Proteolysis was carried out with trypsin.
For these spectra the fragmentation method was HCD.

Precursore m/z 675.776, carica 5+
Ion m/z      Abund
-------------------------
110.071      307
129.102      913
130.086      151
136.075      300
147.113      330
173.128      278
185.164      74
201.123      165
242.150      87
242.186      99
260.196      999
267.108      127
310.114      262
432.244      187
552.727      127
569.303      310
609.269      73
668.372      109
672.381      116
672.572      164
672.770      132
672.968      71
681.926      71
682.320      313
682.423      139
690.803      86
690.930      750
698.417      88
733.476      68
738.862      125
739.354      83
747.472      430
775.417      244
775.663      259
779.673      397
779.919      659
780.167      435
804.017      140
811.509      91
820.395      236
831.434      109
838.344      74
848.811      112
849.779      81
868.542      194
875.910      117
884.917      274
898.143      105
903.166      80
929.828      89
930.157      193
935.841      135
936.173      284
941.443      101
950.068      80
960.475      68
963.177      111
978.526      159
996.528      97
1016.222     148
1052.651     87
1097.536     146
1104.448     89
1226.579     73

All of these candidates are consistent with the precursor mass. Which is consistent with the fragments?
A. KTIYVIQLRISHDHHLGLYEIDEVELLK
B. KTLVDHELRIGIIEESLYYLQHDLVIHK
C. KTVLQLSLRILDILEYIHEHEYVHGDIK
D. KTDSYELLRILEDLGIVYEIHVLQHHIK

Candidate C.

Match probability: 0.99
Fragment annotation:
147.11,y1+
260.20,y2+
432.24,y4+
569.30,y5+
668.37,y6+
831.43,y7+
960.48,y8+
1097.54,y9+
1226.58,y10+
682.32,y11++
738.86,y12++
820.40,y13++
884.92,y14++
898.14,y22+++
935.84,y23+++
978.53,y24+++
1016.22,y25+++
690.93,b12++
747.47,b13++
804.02,b14++
868.54,b15++
950.07,b16++
848.81,b21+++
903.17,b22+++
129.10,y1-H2O+
130.09,y1-NH3+
242.19,y2-H2O+
875.91,y14-H2O++
681.93,b12-H2O++
682.42,b12-NH3++
173.13,internal TV-CO
201.12,internal TV
242.15,internal LQ
267.11,internal HE
310.11,internal HGD
110.07,Imm-H
136.08,Imm-Y
936.17,y23+++ iso1